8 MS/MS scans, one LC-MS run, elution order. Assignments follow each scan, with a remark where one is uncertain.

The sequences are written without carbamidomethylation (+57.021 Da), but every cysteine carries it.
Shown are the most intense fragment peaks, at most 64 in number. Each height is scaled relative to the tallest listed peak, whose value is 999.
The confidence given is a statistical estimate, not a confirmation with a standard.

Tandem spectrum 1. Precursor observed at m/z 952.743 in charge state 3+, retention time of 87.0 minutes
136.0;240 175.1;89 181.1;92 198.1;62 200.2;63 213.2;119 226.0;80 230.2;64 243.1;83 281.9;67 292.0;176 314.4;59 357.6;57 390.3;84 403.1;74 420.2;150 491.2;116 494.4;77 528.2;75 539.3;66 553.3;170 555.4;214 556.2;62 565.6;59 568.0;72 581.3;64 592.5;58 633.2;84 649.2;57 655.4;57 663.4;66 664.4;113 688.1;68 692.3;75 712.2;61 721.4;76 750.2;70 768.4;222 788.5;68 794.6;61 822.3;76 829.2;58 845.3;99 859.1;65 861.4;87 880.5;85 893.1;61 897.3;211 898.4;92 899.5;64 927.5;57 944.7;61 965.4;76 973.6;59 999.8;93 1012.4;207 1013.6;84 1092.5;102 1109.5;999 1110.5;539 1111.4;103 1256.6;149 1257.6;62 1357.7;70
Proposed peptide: YQQAQNQT(+79.97)GTQGNTFPDESQYQSR
Assignment confidence: 0.45
Alternative assignments: YQQAQNQTGT(+79.97)QGNTFPDESQYQSR (confidence 0.40); YQQAQNQTGTQGNT(+79.97)FPDESQYQSR (confidence 0.10)
These differ only in where the modification sits.
From protein: Serine/threonine-protein kinase AKL1 (AKL1, P38080)
Protein positions: 596-619
Species: Saccharomyces cerevisiae
Assigned peaks (first sequence):
136.0;240[Imm-Y] 175.1;89[y1] 181.1;92[?] 198.1;62[?] 200.2;63[?] 213.2;119[?] 226.0;80[?] 230.2;64[?] 243.1;83[?] 281.9;67[?] 292.0;176[b2] 314.4;59[?] 357.6;57[?] 390.3;84[y3] 403.1;74[b3-NH3] 420.2;150[b3] 491.2;116[b4] 494.4;77[?] 528.2;75[?] 539.3;66[?] 553.3;170[y4] 555.4;214[y9++] 556.2;62[?] 565.6;59[?] 568.0;72[?] 581.3;64[?] 592.5;58[?] 633.2;84[?] 649.2;57[?] 655.4;57[?] 663.4;66[y5-H2O] 664.4;113[y5-NH3] 688.1;68[?] 692.3;75[?] 712.2;61[?] 721.4;76[?] 750.2;70[?] 768.4;222[y6] 788.5;68[?] 794.6;61[?] 822.3;76[?] 829.2;58[y14++] 845.3;99[?] 859.1;65[?] 861.4;87[b7] 880.5;85[?] 893.1;61[?] 897.3;211[?] 898.4;92[?] 899.5;64[?] 927.5;57[?] 944.7;61[?] 965.4;76[?] 973.6;59[?] 999.8;93[?] 1012.4;207[y8] 1013.6;84[y8 isotope] 1092.5;102[y9-NH3] 1109.5;999[y9] 1110.5;539[y9 isotope] 1111.4;103[?] 1256.6;149[y10] 1257.6;62[y10 isotope] 1357.7;70[y11]

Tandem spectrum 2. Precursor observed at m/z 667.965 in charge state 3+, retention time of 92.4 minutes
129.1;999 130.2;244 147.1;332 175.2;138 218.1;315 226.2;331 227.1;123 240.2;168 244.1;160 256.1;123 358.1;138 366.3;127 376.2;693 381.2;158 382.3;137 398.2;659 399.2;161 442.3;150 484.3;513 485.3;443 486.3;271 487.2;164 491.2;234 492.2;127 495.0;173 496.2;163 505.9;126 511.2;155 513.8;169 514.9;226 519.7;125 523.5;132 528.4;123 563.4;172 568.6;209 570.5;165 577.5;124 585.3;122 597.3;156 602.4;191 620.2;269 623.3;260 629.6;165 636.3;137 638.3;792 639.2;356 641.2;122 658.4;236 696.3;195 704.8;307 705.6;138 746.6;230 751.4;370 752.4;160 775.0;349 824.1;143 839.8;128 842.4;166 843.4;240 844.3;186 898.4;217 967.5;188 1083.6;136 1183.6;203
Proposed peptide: KEGT(+79.97)PKTDS(+79.97)FIFDGTAK
Assignment confidence: 0.85
Alternative assignments: KEGT(+79.97)PKT(+79.97)DSFIFDGTAK (confidence 0.10)
These differ only in where the modification sits.
Chemical formula: C82H130N20O34P2
Matched intensity: 49%
From protein: Mediator of RNA polymerase II transcription subunit 4 (MED4, Q12343)
Protein positions: 234-250
Species: Saccharomyces cerevisiae
Assigned peaks (first sequence):
129.1;999[y1-H2O] 130.2;244[?] 147.1;332[y1] 175.2;138[?] 218.1;315[y2] 226.2;331[?] 227.1;123[?] 240.2;168[?] 244.1;160[?] 256.1;123[?] 358.1;138[?] 366.3;127[?] 376.2;693[y4] 381.2;158[?] 382.3;137[?] 398.2;659[b4-H3PO4] 399.2;161[b4-H3PO4 isotope] 442.3;150[?] 484.3;513[y9-H3PO4++] 485.3;443[?] 486.3;271[?] 487.2;164[?] 491.2;234[y5] 492.2;127[?] 495.0;173[?] 496.2;163[?] 505.9;126[?] 511.2;155[?] 513.8;169[?] 514.9;226[?] 519.7;125[?] 523.5;132[?] 528.4;123[?] 563.4;172[?] 568.6;209[?] 570.5;165[?] 577.5;124[b10-H3PO4++] 585.3;122[?] 597.3;156[?] 602.4;191[?] 620.2;269[y6-H2O] 623.3;260[b6-H3PO4] 629.6;165[?] 636.3;137[?] 638.3;792[y6] 639.2;356[y6 isotope] 641.2;122[y11++] 658.4;236[?] 696.3;195[?] 704.8;307[y13-H3PO4++] 705.6;138[y12++] 746.6;230[?] 751.4;370[y7] 752.4;160[y7 isotope] 775.0;349[?] 824.1;143[?] 839.8;128[?] 842.4;166[b14++] 843.4;240[?] 844.3;186[?] 898.4;217[y8] 967.5;188[y9-H3PO4] 1083.6;136[?] 1183.6;203[?]

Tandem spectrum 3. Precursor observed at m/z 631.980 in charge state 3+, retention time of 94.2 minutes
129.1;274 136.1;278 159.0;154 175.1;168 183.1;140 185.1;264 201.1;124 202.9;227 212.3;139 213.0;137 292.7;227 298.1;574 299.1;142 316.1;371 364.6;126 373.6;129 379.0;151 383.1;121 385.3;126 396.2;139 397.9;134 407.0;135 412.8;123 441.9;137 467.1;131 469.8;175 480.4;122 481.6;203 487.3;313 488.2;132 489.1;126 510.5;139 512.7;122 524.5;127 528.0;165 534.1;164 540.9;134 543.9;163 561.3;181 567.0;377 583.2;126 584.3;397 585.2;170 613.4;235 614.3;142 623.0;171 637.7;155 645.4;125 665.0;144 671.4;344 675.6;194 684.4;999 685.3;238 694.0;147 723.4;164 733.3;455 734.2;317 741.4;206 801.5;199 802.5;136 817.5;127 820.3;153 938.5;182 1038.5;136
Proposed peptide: DSLLPSRSSS(+79.97)LSPPQSR
Assignment confidence: 0.45
Alternative assignments: DSLLPSRSS(+79.97)SLSPPQSR (confidence 0.30); DSLLPSRS(+79.97)SSLSPPQSR (confidence 0.15); DSLLPSRSSSLS(+79.97)PPQSR (confidence 0.05)
These differ only in where the modification sits.
From protein: GTPase-activating protein BEM2/IPL2 (BEM2, P39960)
Protein positions: 159-175
Species: Saccharomyces cerevisiae
Assigned peaks (first sequence):
129.1;274[?] 136.1;278[?] 159.0;154[?] 175.1;168[y1] 183.1;140[?] 185.1;264[b2-H2O] 201.1;124[?] 202.9;227[b2] 212.3;139[?] 213.0;137[?] 292.7;227[y5++] 298.1;574[b3-H2O] 299.1;142[?] 316.1;371[b3] 364.6;126[?] 373.6;129[?] 379.0;151[?] 383.1;121[?] 385.3;126[b7++] 396.2;139[?] 397.9;134[?] 407.0;135[?] 412.8;123[?] 441.9;137[?] 467.1;131[?] 469.8;175[?] 480.4;122[?] 481.6;203[?] 487.3;313[y4] 488.2;132[y4 isotope] 489.1;126[?] 510.5;139[?] 512.7;122[?] 524.5;127[?] 528.0;165[?] 534.1;164[?] 540.9;134[?] 543.9;163[?] 561.3;181[?] 567.0;377[?] 583.2;126[?] 584.3;397[y5] 585.2;170[y5 isotope] 613.4;235[b6] 614.3;142[?] 623.0;171[?] 637.7;155[?] 645.4;125[?] 665.0;144[?] 671.4;344[y6] 675.6;194[?] 684.4;999[y13-H3PO4++ or y12++] 685.3;238[?] 694.0;147[?] 723.4;164[?] 733.3;455[y13++] 734.2;317[?] 741.4;206[?] 801.5;199[?] 802.5;136[?] 817.5;127[?] 820.3;153[?] 938.5;182[?] 1038.5;136[y9]

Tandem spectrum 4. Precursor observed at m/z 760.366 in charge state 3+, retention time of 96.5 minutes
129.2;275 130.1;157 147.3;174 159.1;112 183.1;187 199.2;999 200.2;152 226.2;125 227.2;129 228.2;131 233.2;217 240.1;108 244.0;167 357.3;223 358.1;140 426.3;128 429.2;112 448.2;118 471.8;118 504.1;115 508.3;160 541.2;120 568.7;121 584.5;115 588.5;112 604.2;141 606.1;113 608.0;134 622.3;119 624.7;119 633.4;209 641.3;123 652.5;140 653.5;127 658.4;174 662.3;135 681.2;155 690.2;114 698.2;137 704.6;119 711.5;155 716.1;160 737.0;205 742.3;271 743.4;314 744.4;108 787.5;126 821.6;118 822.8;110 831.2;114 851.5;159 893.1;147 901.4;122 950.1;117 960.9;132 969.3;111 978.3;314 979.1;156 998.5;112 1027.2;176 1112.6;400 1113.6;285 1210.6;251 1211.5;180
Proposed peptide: LIGNGNENEKPDLETMS(+79.97)PIK
Assignment confidence: 0.95
Alternative assignments: none in contention
Chemical formula: C93H156N25O37PS
Matched intensity: 37%
From protein: Protein STU1 (STU1, P38198)
Protein positions: 1151-1170
Species: Saccharomyces cerevisiae
Assigned peaks:
129.2;275[y1-H2O] 130.1;157[?] 147.3;174[y1] 159.1;112[?] 183.1;187[?] 199.2;999[a2] 200.2;152[?] 226.2;125[?] 227.2;129[b2] 228.2;131[?] 233.2;217[?] 240.1;108[?] 244.0;167[?] 357.3;223[y3] 358.1;140[?] 426.3;128[y4-H3PO4] 429.2;112[?] 448.2;118[?] 471.8;118[?] 504.1;115[?] 508.3;160[?] 541.2;120[?] 568.7;121[?] 584.5;115[?] 588.5;112[?] 604.2;141[?] 606.1;113[y10++] 608.0;134[?] 622.3;119[?] 624.7;119[?] 633.4;209[?] 641.3;123[b12++] 652.5;140[?] 653.5;127[?] 658.4;174[y6-H3PO4] 662.3;135[?] 681.2;155[?] 690.2;114[?] 698.2;137[b13++ or b7] 704.6;119[?] 711.5;155[?] 716.1;160[?] 737.0;205[?] 742.3;271[?] 743.4;314[?] 744.4;108[?] 787.5;126[y7-H3PO4] 821.6;118[?] 822.8;110[?] 831.2;114[?] 851.5;159[?] 893.1;147[?] 901.4;122[?] 950.1;117[?] 960.9;132[?] 969.3;111[?] 978.3;314[y18-H3PO4++] 979.1;156[?] 998.5;112[y8 or y17++] 1027.2;176[y18++] 1112.6;400[y10-H3PO4] 1113.6;285[?] 1210.6;251[y10] 1211.5;180[y10 isotope]

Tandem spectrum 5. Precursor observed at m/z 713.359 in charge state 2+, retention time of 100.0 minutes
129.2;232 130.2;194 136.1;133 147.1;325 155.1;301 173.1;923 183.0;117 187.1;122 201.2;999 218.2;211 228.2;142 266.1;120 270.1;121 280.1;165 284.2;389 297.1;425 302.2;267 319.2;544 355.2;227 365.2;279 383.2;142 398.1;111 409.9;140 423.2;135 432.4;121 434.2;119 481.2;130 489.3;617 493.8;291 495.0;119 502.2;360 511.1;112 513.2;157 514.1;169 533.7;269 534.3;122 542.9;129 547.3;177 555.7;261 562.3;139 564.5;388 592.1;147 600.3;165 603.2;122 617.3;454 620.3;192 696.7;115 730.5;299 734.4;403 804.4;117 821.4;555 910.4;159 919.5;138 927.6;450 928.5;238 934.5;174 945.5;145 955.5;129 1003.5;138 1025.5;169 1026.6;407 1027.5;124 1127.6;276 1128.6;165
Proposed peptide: AETVS(+79.97)QLQGLTAK
Assignment confidence: 0.95
Alternative assignments: none in contention
Chemical formula: C57H101N16O24P
Matched intensity: 52%
From protein: Manganese resistance protein MNR2 (MNR2, P35724)
Protein positions: 468-480
Species: Saccharomyces cerevisiae
Assigned peaks:
129.2;232[y1-H2O] 130.2;194[?] 136.1;133[?] 147.1;325[y1] 155.1;301[?] 173.1;923[a2] 183.0;117[b2-H2O] 187.1;122[?] 201.2;999[b2] 218.2;211[y2] 228.2;142[?] 266.1;120[?] 270.1;121[?] 280.1;165[?] 284.2;389[b3-H2O] 297.1;425[?] 302.2;267[b3] 319.2;544[y3] 355.2;227[?] 365.2;279[?] 383.2;142[b4-H2O] 398.1;111[?] 409.9;140[?] 423.2;135[?] 432.4;121[y4] 434.2;119[?] 481.2;130[?] 489.3;617[y5] 493.8;291[?] 495.0;119[?] 502.2;360[?] 511.1;112[?] 513.2;157[?] 514.1;169[?] 533.7;269[?] 534.3;122[?] 542.9;129[?] 547.3;177[?] 555.7;261[?] 562.3;139[?] 564.5;388[y11-H3PO4++] 592.1;147[?] 600.3;165[y6-NH3] 603.2;122[?] 617.3;454[y6] 620.3;192[?] 696.7;115[?] 730.5;299[y7] 734.4;403[?] 804.4;117[?] 821.4;555[?] 910.4;159[?] 919.5;138[b8-H2O] 927.6;450[y9-H3PO4] 928.5;238[y9-H3PO4 isotope] 934.5;174[?] 945.5;145[?] 955.5;129[?] 1003.5;138[?] 1025.5;169[y9] 1026.6;407[y10-H3PO4] 1027.5;124[y10-H3PO4 isotope] 1127.6;276[y11-H3PO4] 1128.6;165[y11-H3PO4 isotope]

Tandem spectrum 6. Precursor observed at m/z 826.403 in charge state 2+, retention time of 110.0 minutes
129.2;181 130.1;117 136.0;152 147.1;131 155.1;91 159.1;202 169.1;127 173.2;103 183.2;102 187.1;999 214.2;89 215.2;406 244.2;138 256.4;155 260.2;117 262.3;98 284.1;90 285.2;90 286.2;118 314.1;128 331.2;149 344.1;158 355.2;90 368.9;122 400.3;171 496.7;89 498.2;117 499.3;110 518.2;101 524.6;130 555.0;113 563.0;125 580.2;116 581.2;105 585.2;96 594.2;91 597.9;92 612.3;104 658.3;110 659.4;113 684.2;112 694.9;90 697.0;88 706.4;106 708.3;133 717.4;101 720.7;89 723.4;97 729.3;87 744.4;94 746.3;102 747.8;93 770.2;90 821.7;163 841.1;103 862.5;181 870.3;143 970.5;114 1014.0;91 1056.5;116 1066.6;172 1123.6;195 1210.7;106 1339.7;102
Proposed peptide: TIESGPVEELVS(+79.97)PSK
Assignment confidence: 0.99
Alternative assignments: none in contention
Chemical formula: C68H115N16O29P
Matched intensity: 40%
From protein: Uncharacterized protein IRC8 (IRC8, P47046)
Protein positions: 808-822
Species: Saccharomyces cerevisiae
Assigned peaks:
129.2;181[y1-H2O] 130.1;117[?] 136.0;152[?] 147.1;131[y1] 155.1;91[?] 159.1;202[?] 169.1;127[?] 173.2;103[?] 183.2;102[?] 187.1;999[a2] 214.2;89[?] 215.2;406[b2] 244.2;138[?] 256.4;155[?] 260.2;117[?] 262.3;98[?] 284.1;90[?] 285.2;90[?] 286.2;118[?] 314.1;128[y3-NH3] 331.2;149[y3] 344.1;158[b3] 355.2;90[?] 368.9;122[?] 400.3;171[y4-H3PO4] 496.7;89[?] 498.2;117[y4] 499.3;110[?] 518.2;101[?] 524.6;130[?] 555.0;113[?] 563.0;125[?] 580.2;116[y5-NH3] 581.2;105[?] 585.2;96[b6] 594.2;91[?] 597.9;92[?] 612.3;104[y6-H3PO4] 658.3;110[?] 659.4;113[?] 684.2;112[b7] 694.9;90[?] 697.0;88[?] 706.4;106[?] 708.3;133[?] 717.4;101[?] 720.7;89[?] 723.4;97[?] 729.3;87[?] 744.4;94[?] 746.3;102[?] 747.8;93[?] 770.2;90[?] 821.7;163[?] 841.1;103[?] 862.5;181[?] 870.3;143[?] 970.5;114[?] 1014.0;91[?] 1056.5;116[?] 1066.6;172[y10-H3PO4] 1123.6;195[y11-H3PO4] 1210.7;106[y12-H3PO4] 1339.7;102[y13-H3PO4]

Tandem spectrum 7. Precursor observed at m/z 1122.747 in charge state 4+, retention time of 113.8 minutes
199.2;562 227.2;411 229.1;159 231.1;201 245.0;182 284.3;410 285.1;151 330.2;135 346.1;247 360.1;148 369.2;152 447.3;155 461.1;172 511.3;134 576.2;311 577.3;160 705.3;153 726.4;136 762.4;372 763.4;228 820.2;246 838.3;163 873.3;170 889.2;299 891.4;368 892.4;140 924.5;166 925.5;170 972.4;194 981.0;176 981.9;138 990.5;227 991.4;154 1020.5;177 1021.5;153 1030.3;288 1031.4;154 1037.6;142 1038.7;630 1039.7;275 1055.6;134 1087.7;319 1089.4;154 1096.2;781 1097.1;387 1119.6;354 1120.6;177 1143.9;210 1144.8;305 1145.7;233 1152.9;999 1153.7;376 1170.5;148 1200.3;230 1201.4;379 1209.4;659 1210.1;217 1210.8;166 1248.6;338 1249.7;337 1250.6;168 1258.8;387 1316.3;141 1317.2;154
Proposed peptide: IIGINNTESIDEDDDDDVLLDDS(+79.97)DNNTAKEEVEGEEGSRK
Assignment confidence: 0.90
Alternative assignments: IIGINNTESIDEDDDDDVLLDDSDNNT(+79.97)AKEEVEGEEGSRK (confidence 0.10)
These differ only in where the modification sits.
Chemical formula: C177H284N49O85P
Matched intensity: 49%
From protein: Pre-rRNA-processing protein PNO1 (PNO1, Q99216)
Protein positions: 25-64
Species: Saccharomyces cerevisiae
Assigned peaks (first sequence):
199.2;562[a2] 227.2;411[b2] 229.1;159[?] 231.1;201[?] 245.0;182[?] 284.3;410[b3] 285.1;151[?] 330.2;135[?] 346.1;247[?] 360.1;148[?] 369.2;152[?] 447.3;155[y4] 461.1;172[?] 511.3;134[b5] 576.2;311[y5] 577.3;160[?] 705.3;153[y6] 726.4;136[b7] 762.4;372[y7] 763.4;228[y7 isotope] 820.2;246[?] 838.3;163[?] 873.3;170[?] 889.2;299[y16++] 891.4;368[y8] 892.4;140[y8 isotope] 924.5;166[b9-H2O] 925.5;170[b9-NH3] 972.4;194[?] 981.0;176[?] 981.9;138[?] 990.5;227[y9] 991.4;154[y9 isotope] 1020.5;177[?] 1021.5;153[?] 1030.3;288[?] 1031.4;154[?] 1037.6;142[b10-H2O] 1038.7;630[y19-H3PO4++] 1039.7;275[?] 1055.6;134[b10] 1087.7;319[y19++] 1089.4;154[?] 1096.2;781[y20-H3PO4++] 1097.1;387[?] 1119.6;354[y10] 1120.6;177[y10 isotope] 1143.9;210[?] 1144.8;305[y20++] 1145.7;233[?] 1152.9;999[?] 1153.7;376[?] 1170.5;148[b11] 1200.3;230[?] 1201.4;379[y21++] 1209.4;659[?] 1210.1;217[?] 1210.8;166[?] 1248.6;338[y11] 1249.7;337[?] 1250.6;168[?] 1258.8;387[?] 1316.3;141[y24-H3PO4++] 1317.2;154[?]

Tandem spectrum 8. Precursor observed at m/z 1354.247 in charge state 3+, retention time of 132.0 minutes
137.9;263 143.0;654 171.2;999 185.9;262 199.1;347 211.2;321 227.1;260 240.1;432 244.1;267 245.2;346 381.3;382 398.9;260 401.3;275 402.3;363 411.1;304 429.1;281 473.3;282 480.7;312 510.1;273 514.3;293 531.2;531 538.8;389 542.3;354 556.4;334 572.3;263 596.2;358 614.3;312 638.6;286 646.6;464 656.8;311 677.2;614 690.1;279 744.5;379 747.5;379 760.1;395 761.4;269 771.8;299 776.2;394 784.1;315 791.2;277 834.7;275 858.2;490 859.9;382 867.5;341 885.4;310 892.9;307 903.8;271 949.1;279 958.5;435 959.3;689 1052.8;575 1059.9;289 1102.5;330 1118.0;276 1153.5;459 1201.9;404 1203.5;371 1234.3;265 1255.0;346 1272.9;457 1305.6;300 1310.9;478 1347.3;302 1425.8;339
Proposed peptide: AVIPEDS(+79.97)GANEEYTT(+79.97)ELIQATCTSEITTDDDERAR
Assignment confidence: 0.10
Alternative assignments: AVIPEDS(+79.97)GANEEYTTELIQAT(+79.97)CTSEITTDDDERAR (confidence 0.10); AVIPEDS(+79.97)GANEEYT(+79.97)TELIQATCTSEITTDDDERAR (confidence 0.10); AVIPEDSGANEEYT(+79.97)T(+79.97)ELIQATCTSEITTDDDERAR (confidence 0.05)
These differ only in where the modification sits.
Assigned peaks (first sequence):
137.9;263[?] 143.0;654[?] 171.2;999[b2] 185.9;262[?] 199.1;347[?] 211.2;321[?] 227.1;260[?] 240.1;432[?] 244.1;267[?] 245.2;346[?] 381.3;382[b4] 398.9;260[?] 401.3;275[?] 402.3;363[y3] 411.1;304[?] 429.1;281[?] 473.3;282[?] 480.7;312[?] 510.1;273[?] 514.3;293[y4-NH3] 531.2;531[y4] 538.8;389[?] 542.3;354[?] 556.4;334[?] 572.3;263[?] 596.2;358[?] 614.3;312[?] 638.6;286[?] 646.6;464[?] 656.8;311[?] 677.2;614[?] 690.1;279[?] 744.5;379[?] 747.5;379[?] 760.1;395[?] 761.4;269[y6] 771.8;299[?] 776.2;394[?] 784.1;315[?] 791.2;277[?] 834.7;275[?] 858.2;490[?] 859.9;382[?] 867.5;341[?] 885.4;310[?] 892.9;307[?] 903.8;271[?] 949.1;279[?] 958.5;435[?] 959.3;689[?] 1052.8;575[?] 1059.9;289[?] 1102.5;330[?] 1118.0;276[?] 1153.5;459[?] 1201.9;404[?] 1203.5;371[?] 1234.3;265[?] 1255.0;346[?] 1272.9;457[?] 1305.6;300[?] 1310.9;478[?] 1347.3;302[?] 1425.8;339[?]

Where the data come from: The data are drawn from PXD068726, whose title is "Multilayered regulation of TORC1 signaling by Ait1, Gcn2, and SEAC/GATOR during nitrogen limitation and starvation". This sample is of Saccharomyces cerevisiae origin. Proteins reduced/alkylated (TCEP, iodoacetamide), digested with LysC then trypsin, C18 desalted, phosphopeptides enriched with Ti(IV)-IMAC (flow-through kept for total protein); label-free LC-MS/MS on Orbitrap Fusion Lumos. Proteolytic enzyme: trypsin. Data acquired on Orbitrap Fusion Lumos. Fragment m/z values are accurate only to about 0.5.